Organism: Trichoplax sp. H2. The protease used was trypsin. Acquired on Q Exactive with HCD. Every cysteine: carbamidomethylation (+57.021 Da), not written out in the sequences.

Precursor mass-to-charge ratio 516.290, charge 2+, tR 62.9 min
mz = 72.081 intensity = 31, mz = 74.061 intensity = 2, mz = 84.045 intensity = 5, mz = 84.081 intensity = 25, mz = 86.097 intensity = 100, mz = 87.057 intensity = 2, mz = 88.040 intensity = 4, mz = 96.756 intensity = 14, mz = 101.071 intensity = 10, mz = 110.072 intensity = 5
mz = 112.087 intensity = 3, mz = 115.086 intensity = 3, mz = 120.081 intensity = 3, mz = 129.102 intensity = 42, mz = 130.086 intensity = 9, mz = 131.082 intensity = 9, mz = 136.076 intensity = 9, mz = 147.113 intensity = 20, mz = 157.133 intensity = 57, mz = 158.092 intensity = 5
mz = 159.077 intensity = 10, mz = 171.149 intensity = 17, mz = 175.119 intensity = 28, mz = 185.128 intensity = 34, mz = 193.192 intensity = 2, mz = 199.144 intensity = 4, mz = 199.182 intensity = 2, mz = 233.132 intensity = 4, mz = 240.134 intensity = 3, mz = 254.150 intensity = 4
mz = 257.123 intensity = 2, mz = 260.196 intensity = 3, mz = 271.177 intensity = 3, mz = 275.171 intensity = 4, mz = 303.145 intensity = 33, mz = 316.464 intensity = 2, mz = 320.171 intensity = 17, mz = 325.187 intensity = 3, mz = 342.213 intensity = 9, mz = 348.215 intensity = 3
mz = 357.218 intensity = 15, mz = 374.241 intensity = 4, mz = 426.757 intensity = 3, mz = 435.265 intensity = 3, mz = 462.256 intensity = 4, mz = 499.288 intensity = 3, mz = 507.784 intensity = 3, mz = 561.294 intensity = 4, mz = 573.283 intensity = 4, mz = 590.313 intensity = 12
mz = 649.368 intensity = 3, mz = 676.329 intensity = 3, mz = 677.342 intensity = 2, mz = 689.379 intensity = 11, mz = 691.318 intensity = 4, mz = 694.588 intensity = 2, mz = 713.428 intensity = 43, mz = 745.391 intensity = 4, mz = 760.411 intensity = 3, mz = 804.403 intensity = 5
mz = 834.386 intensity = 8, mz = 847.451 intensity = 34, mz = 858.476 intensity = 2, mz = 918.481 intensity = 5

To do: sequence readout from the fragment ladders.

Precursor at m/z 516.290 and 2+, hence neutral mass 1030.565 Da.

y series, read from the C-terminus, beginning at water plus a proton (19.018):
y1 147.113: +128.095 = K
y 462.256: +315.143 = a stretch that the mass alone does not identify
y 590.313: +128.057 = Q
y 689.379: +99.066 = V
y 760.411: +71.032 = A
y 847.451: +87.040 = S
y 918.481: +71.030 = A
Remainder from the last y ion to MH+: 113.09 = L/I

Putting the steps together: LASAVQ<gap 315.143>K. This is not a full sequence. Any L could be I.

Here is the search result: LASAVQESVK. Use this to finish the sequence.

315.143 Da is ESV, whose residues add up to 315.143.
Peptide mass: 1030.566 Da (calculated).

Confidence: 99%
Ions assigned:
147.113 y1
462.256 y4
590.313 y5
689.379 y6
760.411 y7
847.451 y8
918.481 y9
185.128 b2
129.102 y1-H2O
130.086 y1-NH3
573.283 y5-NH3
254.150 b3-H2O
325.187 b4-H2O
157.133 a2
507.784 parent-NH3^2
131.082 int(AS-CO)
159.077 int(AS)
72.081 Imm-V
84.045 Imm-E-H2O
84.081 Imm-K-NH3
86.097 Imm-L/I
101.071 Imm-Q